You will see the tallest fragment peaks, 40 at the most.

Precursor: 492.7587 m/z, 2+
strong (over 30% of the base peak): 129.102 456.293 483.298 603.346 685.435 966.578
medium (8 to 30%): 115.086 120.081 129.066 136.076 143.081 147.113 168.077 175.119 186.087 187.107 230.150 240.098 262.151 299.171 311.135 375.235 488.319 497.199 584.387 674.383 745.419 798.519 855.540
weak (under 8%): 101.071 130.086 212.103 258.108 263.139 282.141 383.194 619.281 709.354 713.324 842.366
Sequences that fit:
1. [Gln->pyro-Glu]-QQAADLISR, probability 99%
Mods: cyclisation to pyroglutamate on the N-terminus; Calculated mass: 983.5036 Da; Error: -0.8 ppm; Cleavages seen: 7 of 8; Measured neutral mass: 983.503 Da; Order taken from the database: Q1-Q2
Fragment assignments:
603.346	y5
175.119	y1
240.098	b2
311.135	b3
674.383	y6
745.419	y7
488.319	y4
262.151	y2
375.235	y3
497.199	b5
212.103	a2
101.071	Q immonium
258.108	internal AAD

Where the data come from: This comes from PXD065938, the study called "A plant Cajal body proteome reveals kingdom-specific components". Material from Nicotiana benthamiana was analysed. enzyme=trypsin. The peak lists were processed by MaxQuant, which moves fragments of known charge to their 1+ m/z.